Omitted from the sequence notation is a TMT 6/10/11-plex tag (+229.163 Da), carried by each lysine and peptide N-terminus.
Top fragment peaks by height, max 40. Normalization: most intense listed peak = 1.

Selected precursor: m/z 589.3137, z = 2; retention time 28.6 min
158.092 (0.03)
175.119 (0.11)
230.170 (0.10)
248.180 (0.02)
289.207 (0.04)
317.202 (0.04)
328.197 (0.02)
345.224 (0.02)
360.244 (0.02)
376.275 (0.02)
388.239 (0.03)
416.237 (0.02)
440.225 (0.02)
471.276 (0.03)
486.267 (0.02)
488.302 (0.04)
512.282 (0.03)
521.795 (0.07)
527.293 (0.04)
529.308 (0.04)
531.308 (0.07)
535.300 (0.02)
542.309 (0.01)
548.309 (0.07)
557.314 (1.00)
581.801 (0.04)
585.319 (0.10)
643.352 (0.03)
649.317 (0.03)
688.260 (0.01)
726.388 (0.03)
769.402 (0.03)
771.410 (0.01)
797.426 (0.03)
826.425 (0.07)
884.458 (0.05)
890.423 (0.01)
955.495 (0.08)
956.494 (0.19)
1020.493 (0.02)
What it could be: {"SAM(ox)NPSGIR": 0.99}
Intensity explained: 69%; Backbone bonds with an ion: 7 of 8; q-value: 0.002; Measured neutral mass: 1176.613 Da
Ions assigned:
mz,ion
158.092,y(1)-NH3
175.119,y(1)
230.170,tag ion
289.207,a(1)
317.202,b(1)
328.197,y(3)-NH3
345.224,y(3)
360.244,a(2)
388.239,b(2)
471.276,b(3)-CH4SO
512.282,y(5)-NH3
529.308,y(5)
557.314,precursor-CH4SO^2
585.319,b(4)-CH4SO
643.352,y(6)
649.317,b(4)
726.388,y(7)-CH4SO
769.402,b(6)-CH4SO
797.426,y(8)-CH4SO
826.425,b(7)-CH4SO
890.423,b(7)

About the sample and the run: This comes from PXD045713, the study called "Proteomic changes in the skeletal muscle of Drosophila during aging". The sample comes from Drosophila melanogaster. Sample conditions: run type: fraction series; strain: w1118; material: thorax (skeletal muscle), male; mixed conditions: age 1 week and 8 weeks; fraction: 8. Proteolysis: trypsin. Run on Orbitrap Fusion, fragmented with HCD.